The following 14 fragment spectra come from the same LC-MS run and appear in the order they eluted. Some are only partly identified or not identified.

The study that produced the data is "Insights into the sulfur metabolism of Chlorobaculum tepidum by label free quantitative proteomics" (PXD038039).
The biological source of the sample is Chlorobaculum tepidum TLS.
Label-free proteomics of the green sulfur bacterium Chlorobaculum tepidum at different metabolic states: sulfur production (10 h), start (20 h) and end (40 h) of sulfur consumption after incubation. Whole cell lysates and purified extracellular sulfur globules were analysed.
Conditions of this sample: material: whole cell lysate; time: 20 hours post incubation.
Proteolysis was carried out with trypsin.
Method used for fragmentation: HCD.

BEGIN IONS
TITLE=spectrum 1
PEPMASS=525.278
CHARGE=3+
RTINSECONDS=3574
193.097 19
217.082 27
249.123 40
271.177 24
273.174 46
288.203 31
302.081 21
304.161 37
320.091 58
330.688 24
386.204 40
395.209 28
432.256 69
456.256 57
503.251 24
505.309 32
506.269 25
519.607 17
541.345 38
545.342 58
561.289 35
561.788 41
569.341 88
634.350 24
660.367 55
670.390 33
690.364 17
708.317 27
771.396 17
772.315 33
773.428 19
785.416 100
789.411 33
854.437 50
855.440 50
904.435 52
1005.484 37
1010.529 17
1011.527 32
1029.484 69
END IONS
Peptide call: VREAITDEDLKER (confident)
Peak assignments:
785.416,b7+
569.341,b5+
1029.484,b9+
432.256,y3+
545.342,y4+
456.256,b4+
660.367,y5+
904.435,y7+
273.174,y4++
386.204,y6-H2O++
541.345,a5+
304.161,y2+
1005.484,y8+
670.390,b6+
789.411,y6+
395.209,y6++
217.082,int. TD
330.688,y5++
503.251,y8++
771.396,y6-H2O+
519.607,precursor-NH3+++
Likely also present: DGM[+15.9949]LQGVGYETTKR [z=3] - b3+ 320.091, y4+ 505.309, y5+ 634.350, y7+ 854.437, y9+ 1010.529

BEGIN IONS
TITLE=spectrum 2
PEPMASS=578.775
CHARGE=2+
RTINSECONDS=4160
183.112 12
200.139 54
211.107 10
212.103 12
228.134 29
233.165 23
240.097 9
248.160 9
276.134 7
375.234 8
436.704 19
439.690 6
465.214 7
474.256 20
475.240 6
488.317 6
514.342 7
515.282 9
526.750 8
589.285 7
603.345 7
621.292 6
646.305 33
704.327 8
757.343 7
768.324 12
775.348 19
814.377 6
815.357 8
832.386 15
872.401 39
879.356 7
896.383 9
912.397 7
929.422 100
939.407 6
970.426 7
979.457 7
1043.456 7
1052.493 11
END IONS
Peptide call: NLGPEGNWNR (probable)
Peak assignments:
929.422,y8+
200.139,a2+
872.401,y7+
646.305,y5+
228.134,b2+
436.704,y7++
775.348,y6+
211.107,b2-NH3+
465.214,y8++
589.285,y4+
912.397,y8-NH3+
757.343,y6-H2O+
475.240,y3+

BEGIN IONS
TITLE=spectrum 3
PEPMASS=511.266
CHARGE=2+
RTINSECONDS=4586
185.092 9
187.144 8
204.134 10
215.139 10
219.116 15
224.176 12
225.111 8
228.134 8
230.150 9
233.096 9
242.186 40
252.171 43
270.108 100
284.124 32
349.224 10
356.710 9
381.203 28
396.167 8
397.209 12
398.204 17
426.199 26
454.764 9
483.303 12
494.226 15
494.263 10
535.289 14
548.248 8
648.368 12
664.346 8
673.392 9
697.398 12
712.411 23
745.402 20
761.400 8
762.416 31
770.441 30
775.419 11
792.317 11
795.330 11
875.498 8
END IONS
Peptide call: M[+15.9949]VEDGILTK (possible)
Peak assignments:
219.116,a2+
775.419,y7+
230.150,y2-H2O+

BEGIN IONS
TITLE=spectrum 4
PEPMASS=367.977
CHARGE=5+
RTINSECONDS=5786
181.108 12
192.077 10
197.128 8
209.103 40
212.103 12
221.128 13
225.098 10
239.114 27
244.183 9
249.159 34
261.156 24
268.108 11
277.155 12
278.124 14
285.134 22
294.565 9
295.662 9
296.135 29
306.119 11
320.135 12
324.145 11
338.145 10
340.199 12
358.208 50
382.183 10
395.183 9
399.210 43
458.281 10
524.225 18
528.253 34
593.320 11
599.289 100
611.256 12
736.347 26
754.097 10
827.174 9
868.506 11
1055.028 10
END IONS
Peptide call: SAHWEAIGTFHAEHSR (probable)
Peak assignments:
599.289,y5+
399.210,y3+
528.253,y4+
296.135,b3+
736.347,y6+
524.225,int. AHWE
278.124,b3-H2O+
320.135,int. HAE-H2O
611.256,b5+
338.145,int. HAE
382.183,y3-NH3+
395.183,int. AHW

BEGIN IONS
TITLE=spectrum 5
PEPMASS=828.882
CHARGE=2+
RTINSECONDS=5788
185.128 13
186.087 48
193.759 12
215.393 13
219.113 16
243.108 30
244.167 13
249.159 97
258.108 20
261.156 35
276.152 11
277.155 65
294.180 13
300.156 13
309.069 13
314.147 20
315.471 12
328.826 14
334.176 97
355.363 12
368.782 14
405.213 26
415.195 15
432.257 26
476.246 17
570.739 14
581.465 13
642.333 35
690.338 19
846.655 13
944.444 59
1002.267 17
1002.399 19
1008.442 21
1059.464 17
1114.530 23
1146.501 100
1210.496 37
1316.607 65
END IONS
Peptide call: YLGISDGNM[+15.9949]EEGSLR (probable)
Peak assignments:
1146.501,y11-CH4SO+
249.159,a2+
334.176,b3+
1316.607,y13-CH4SO+
277.155,b2+
944.444,y9-CH4SO+
1210.496,y11+
432.257,y4+
1008.442,y9+
690.338,y6+
1059.464,y10-CH4SO+

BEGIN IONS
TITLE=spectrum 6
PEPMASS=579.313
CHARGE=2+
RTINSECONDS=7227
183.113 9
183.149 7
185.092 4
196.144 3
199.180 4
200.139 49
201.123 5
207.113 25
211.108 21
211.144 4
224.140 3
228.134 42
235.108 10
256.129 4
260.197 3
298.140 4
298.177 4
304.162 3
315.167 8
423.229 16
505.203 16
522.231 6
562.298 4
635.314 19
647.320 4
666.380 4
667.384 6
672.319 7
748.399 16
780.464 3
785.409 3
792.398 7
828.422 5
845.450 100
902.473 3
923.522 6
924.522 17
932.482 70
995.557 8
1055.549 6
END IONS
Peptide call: YAGSLASTFLK (probable)
Peak assignments:
207.113,a2+
235.108,b2+
923.522,y9+
666.380,y6+
298.177,y5++
260.197,y2+

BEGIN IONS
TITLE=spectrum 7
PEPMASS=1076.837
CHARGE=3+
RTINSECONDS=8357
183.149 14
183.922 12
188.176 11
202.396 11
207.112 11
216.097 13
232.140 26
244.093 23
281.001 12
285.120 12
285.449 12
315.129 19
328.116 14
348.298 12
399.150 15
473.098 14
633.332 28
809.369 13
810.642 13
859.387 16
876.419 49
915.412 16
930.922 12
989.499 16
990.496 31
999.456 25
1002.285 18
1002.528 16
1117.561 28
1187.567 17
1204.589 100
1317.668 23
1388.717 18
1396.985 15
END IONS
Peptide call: SKGFGFVEM[+15.9949]PDDAEANEAISQLNESSLNGR (probable)
Peak assignments:
1204.589,y11+
876.419,y8+
633.332,y6+
1117.561,y10+
232.140,y2+
999.456,b9+
1317.668,y12+
244.093,int. NE
315.129,int. EAN
1388.717,y13+
1187.567,y11-NH3+
989.499,y9+
859.387,y8-NH3+
399.150,int. PDDA
328.116,int. PDD
216.097,int. SQ

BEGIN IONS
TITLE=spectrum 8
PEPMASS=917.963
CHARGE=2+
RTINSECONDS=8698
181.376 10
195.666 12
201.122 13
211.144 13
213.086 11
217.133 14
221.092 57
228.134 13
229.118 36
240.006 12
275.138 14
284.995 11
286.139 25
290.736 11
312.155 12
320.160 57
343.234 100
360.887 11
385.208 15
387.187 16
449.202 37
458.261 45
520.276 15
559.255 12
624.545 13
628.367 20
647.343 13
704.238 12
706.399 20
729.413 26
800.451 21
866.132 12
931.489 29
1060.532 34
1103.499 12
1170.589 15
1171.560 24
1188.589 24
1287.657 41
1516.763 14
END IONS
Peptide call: YGVEVVQEMATGIDPVK (confident)
Peak assignments:
343.234,y3+
320.160,b3+
221.092,b2+
458.261,y4+
1287.657,y12+
449.202,b4+
229.118,int. VE
1060.532,y10+
931.489,y9+
729.413,y7+
286.139,int. GVE
1171.560,y11-NH3+
1188.589,y11+
800.451,y8+
628.367,y6+
387.187,int. TGID
1170.589,y11-H2O+
385.208,int. GVEV
647.343,b6+
228.134,int. VQ
201.122,int. VE-CO
312.155,int. DPV
213.086,int. DP

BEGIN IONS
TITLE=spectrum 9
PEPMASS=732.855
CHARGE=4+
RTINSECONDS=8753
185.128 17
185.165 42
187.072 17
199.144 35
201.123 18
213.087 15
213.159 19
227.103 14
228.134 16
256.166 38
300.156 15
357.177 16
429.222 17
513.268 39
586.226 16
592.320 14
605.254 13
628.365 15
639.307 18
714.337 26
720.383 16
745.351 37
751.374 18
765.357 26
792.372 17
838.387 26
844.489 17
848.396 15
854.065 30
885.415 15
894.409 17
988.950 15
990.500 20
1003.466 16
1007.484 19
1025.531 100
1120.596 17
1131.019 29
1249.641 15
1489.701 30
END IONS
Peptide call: VVGIGEIGLDYHWPDHDPAHQQAAFR (probable)
Peak assignments:
1025.531,y9+
513.268,y9++
256.166,b3+
745.351,y13++
199.144,b2+
1489.701,y13+
854.065,y22+++
1131.019,y19++
838.387,y14++
639.307,y11++
187.072,int. GE
429.222,y7++
720.383,y6+
357.177,int. GIGE
228.134,int. GIG
213.087,int. PD
300.156,int. IGE
592.320,y5+

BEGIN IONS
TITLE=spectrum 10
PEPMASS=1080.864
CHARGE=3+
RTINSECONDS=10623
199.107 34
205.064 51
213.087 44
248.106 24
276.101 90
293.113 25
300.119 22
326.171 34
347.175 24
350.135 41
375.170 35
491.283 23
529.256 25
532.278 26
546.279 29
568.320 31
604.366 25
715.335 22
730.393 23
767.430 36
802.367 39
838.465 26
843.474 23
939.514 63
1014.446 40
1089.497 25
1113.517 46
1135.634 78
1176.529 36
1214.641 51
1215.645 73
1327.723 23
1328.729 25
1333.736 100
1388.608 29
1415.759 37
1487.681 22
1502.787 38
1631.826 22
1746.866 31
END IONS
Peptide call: M[+15.9949]GAVPFHFWSPDVYEGAPTPVTAYLSVASK (probable)
Peak assignments:
1333.736,y13+
276.101,b3+
1135.634,y11+
939.514,y9+
205.064,b2+
213.087,int. PD
350.135,int. YEG
802.367,int. PFHFWS
1176.529,b10+
767.430,y7+
375.170,b4+
199.107,int. PT
568.320,y11++
1388.608,b12+
838.465,y8+
532.278,int. PVTAY
604.366,y6+
293.113,int. YE
529.256,int. PFHF
1089.497,b9+
248.106,a3+
347.175,a4+
491.283,y5+
715.335,int. PFHFW
1487.681,b13+
300.119,int. SPD

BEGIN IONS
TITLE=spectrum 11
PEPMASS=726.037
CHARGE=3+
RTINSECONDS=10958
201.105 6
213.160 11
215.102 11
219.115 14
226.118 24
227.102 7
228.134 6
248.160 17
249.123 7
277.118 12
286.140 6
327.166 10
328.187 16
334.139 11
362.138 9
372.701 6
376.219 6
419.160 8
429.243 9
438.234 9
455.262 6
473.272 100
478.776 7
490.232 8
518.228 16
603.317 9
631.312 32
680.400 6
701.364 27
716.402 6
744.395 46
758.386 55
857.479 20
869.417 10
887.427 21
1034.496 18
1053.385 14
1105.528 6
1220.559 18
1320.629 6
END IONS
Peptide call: M[+15.9949]VDGVLLLVDAFEGPMPQTK (confident)
Peak assignments:
473.272,y4+
758.386,y7+
744.395,b7+
631.312,b6+
701.364,y6+
226.118,int. PQ
887.427,y8+
857.479,b8+
1034.496,y9+
1220.559,y11+
248.160,y2+
518.228,b5+
328.187,int. LVD
219.115,a2+
277.118,int. FE
215.102,int. VD
213.160,int. VL
334.139,a3+
869.417,y8-H2O+
327.166,int. PQT
603.317,a6+
362.138,b3+
419.160,b4+
490.232,a5+
249.123,int. FE-CO
680.400,b7-CH4SO+
716.402,a7+
455.262,y4-H2O+
1105.528,y10+
286.140,int. VDA
376.219,y3+
228.134,y4-H2O++

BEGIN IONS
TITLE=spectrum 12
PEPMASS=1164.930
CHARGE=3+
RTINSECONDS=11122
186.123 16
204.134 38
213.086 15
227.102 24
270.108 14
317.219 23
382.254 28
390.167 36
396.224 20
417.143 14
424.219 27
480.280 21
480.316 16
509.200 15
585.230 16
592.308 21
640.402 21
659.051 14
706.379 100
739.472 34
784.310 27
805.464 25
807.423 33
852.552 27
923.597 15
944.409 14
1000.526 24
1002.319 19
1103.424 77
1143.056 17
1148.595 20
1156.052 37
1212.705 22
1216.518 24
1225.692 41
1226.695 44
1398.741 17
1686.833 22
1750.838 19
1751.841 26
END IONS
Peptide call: VKADLLVLATGMVSNMVPDGM[+15.9949]SVNNLTPEYIGK (probable)
Peak assignments:
706.379,y6+
204.134,y2+
390.167,int. PEY
739.472,b7+
807.423,y7+
852.552,b8+
1751.841,y16+ isotope
317.219,y3+
1686.833,y16-CH4SO+
1212.705,b12+
480.280,y4+
640.402,b6+
592.308,y5-NH3+
396.224,b4-H2O+
1148.595,y10+
1750.838,y16+
186.123,y2-H2O+
923.597,b9+
417.143,int. PDGM[+15.9949]
270.108,int. PDG

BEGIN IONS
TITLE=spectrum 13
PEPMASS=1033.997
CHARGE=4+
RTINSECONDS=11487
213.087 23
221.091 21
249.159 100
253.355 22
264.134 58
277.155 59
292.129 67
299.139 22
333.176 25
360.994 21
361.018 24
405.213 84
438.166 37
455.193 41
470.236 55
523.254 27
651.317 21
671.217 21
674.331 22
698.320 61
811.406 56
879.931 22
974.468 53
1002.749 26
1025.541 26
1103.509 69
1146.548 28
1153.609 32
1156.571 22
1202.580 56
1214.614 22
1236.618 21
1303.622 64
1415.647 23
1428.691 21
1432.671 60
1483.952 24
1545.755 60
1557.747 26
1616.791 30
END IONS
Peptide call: LYQYYGAPDADRIIIMMGSGAETALETVEYLNNHGEK (probable)
Peak assignments:
249.159,a2+
405.213,b3+
1103.509,y9+
292.129,int. YQ
1303.622,y11+
698.320,y6+
1432.671,y12+
1545.755,y13+
277.155,b2+
264.134,int. YQ-CO
1202.580,y10+
811.406,y7+
470.236,y4+
974.468,y8+
455.193,int. YQY
1616.791,y14+
333.176,y3+
213.087,int. PD
1415.647,y12-NH3+
221.091,int. YG

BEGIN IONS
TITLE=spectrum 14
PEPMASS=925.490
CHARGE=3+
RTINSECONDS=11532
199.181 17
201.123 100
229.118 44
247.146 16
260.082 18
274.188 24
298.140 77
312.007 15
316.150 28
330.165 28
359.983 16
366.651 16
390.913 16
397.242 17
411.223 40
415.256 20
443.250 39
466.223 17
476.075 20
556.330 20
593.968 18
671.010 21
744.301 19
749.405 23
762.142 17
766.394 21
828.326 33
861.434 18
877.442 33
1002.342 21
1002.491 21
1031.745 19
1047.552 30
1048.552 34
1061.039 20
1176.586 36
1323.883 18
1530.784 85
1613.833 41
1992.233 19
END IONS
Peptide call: DISIIITDLIM[+15.9949]PEKEGIETIMEVR (probable)
Peak assignments:
201.123,a2+
1530.784,y13+
298.140,b3-H2O+
229.118,b2+
411.223,b4-H2O+
443.250,int. IITD
1176.586,y10+
1048.552,y9+ isotope
877.442,y7+
1047.552,y9+
316.150,b3+
330.165,int. ITD
274.188,y2+